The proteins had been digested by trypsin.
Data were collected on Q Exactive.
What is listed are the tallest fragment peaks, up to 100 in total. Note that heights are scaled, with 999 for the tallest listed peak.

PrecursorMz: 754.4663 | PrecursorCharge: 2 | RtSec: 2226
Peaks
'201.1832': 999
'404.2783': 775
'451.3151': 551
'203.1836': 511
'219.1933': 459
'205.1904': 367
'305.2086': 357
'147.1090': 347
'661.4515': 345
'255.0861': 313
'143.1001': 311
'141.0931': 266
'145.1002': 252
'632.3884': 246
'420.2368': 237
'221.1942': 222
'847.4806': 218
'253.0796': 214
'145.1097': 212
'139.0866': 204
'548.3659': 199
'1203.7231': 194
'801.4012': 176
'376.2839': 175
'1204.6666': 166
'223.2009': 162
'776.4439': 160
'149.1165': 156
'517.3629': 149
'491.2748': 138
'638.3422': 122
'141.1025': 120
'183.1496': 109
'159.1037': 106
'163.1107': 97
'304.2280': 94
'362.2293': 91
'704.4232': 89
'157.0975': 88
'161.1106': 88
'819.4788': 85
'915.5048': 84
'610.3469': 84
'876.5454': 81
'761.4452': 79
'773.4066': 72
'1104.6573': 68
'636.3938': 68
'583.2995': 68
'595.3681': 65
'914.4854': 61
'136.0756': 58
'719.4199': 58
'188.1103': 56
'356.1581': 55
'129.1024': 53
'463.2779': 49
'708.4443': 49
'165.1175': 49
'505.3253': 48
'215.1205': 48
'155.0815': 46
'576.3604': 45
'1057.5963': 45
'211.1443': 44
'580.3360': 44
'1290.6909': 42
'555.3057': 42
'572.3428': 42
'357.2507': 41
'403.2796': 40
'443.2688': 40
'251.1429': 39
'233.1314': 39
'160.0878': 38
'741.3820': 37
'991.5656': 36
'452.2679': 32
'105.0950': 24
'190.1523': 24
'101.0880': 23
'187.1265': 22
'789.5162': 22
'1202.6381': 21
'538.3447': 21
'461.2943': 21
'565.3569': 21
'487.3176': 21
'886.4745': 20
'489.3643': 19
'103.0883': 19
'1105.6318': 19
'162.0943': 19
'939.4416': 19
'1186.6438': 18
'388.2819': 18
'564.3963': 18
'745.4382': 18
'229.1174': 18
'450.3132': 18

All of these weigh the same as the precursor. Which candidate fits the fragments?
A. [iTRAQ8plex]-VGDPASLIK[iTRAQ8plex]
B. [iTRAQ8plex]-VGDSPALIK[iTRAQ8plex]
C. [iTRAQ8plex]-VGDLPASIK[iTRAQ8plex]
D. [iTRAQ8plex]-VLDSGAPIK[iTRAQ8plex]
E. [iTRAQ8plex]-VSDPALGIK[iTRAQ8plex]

Answer D: [iTRAQ8plex]-VLDSGAPIK[iTRAQ8plex]. Matching b and y ions: 5 for A, 5 for B, 5 for C, 13 for D and 5 for E.

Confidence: 0.99
Annotated peaks:
ion	m/z
intact tag	305.2086
a1	376.2839
b1	404.2783
y1	451.3151
a2	489.3643
b2	517.3629
y2	564.3963
b3	632.3884
y3	661.4515
b4	719.4199
b5	776.4439
y5	789.5162
a6	819.4788
b6	847.4806
y6	876.5454
y7	991.5656
y8	1104.6573